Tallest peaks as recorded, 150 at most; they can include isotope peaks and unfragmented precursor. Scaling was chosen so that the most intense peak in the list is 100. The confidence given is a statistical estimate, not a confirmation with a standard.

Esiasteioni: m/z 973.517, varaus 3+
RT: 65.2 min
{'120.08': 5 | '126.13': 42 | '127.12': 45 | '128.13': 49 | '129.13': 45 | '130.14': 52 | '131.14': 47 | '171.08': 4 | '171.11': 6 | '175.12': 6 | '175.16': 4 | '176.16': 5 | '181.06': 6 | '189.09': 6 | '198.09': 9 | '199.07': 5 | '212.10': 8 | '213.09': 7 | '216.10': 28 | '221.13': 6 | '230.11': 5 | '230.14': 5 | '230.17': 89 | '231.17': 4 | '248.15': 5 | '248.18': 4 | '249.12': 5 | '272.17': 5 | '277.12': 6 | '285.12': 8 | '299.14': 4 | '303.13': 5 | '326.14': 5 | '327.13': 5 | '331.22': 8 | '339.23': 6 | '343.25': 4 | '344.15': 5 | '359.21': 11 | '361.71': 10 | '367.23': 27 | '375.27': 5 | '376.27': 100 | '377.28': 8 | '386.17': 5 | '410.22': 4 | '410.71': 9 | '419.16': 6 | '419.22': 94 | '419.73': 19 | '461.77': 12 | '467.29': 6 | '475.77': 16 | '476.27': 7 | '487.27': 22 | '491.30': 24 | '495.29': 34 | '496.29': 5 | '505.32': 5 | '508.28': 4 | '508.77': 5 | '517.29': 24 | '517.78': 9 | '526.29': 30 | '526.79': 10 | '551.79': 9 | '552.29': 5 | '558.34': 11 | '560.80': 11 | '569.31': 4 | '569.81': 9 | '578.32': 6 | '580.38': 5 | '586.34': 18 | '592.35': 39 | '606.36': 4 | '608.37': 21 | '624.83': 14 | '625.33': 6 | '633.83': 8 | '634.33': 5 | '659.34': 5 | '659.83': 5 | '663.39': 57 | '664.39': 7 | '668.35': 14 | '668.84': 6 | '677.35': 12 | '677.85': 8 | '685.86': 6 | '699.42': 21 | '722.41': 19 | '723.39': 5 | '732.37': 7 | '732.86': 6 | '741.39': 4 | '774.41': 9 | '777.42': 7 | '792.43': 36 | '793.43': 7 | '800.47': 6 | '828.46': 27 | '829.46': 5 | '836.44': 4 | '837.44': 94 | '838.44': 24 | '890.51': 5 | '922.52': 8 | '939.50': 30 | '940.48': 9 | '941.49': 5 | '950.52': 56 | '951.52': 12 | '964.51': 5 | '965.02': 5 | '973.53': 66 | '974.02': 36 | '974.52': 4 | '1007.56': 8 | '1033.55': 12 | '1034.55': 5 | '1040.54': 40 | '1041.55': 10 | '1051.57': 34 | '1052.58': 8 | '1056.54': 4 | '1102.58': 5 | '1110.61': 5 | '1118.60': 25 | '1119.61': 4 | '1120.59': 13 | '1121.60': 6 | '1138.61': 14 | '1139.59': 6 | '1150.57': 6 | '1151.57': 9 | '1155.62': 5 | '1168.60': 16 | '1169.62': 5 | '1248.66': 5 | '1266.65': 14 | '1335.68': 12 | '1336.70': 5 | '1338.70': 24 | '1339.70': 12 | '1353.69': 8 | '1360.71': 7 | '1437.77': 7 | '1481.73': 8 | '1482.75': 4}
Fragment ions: imm F 120.08, reporter ion 126.13, reporter ion 127.12, reporter ion 128.13, reporter ion 129.13, reporter ion 130.14, reporter ion 131.14, internal TS-H2O 171.08, internal GL 171.11, internal TS 189.09, internal SQ-H2O 198.09, internal QT-H2O 212.10, internal SQ 216.10, internal TF-CO 221.13, internal QT 230.11, tag ion 230.17, tag ion 13C 231.17, b2++ 248.15, internal TF 249.12, internal FE 277.12, internal SQS-H2O 285.12, internal SQS 303.13, a1 339.23, internal QSQ 344.15, b4++ 361.71, b1 367.23, y1 376.27, y1 13C 377.28, b5-H2O++ 410.22, b5-NH3++ 410.71, b5++ 419.22, b5++ 13C 419.73, a2 467.29, b6++ 475.77, b6++ 13C 476.27, y2 491.30, b2 495.29, b2 13C 496.29, b7-H2O++ 517.29, b7++ 526.29, b7++ 13C 526.79, b8-H2O++ 560.80, b8++ 569.81, a3 580.38, y3 592.35, b3 608.37, b9-H2O++ 624.83, b9-H2O++ 13C 625.33, b9++ 633.83, b9++ 13C 634.33, y4 663.39, y4 13C 664.39, b10-H2O++ 668.35, b10-H2O++ 13C 668.84, b10++ 677.35, b10++ 13C 677.85, b4 722.41, b11-H2O++ 732.37, b11-NH3++ 732.86, y5-H2O 774.41, y5 792.43, y5 13C 793.43, b5 837.44, b5 13C 838.44, y6 939.50, b6 950.52, b6 13C 951.52, b7-H2O 1033.55, b7-H2O 13C 1034.55, y7 1040.54, y7 13C 1041.55, b7 1051.57, b7 13C 1052.58, a8 1110.61, b8-H2O 1120.59, b8-H2O 13C 1121.60, b8 1138.61, y8-NH3 1151.57, y8 1168.60, b9-H2O 1248.66, b9 1266.65, b10-H2O 1335.68, y10 1338.70, y10 13C 1339.70, b10 1353.69, y11 1437.77
What it could be:
* [TMT6plex]-HQLNDITSQSQVGLQTFEATDK[TMT6plex] [0.99]
Modified residues: a TMT 6/10/11-plex tag on the N-terminus and a TMT 6/10/11-plex tag on K22
Elemental formula: C120[13C]8H206N32[15N]2O43
Share of listed intensity explained: 76%
Bond coverage: 20 of 21
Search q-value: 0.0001
Protein's organism: Mus musculus
Neutral mass: 2917.529 Da
Order not fixed by the main ion series: G13-L14

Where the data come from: Species in the dataset: Homo sapiens and Mus musculus. The enzyme used for digestion was trypsin. MS2 fragmentation method: HCD.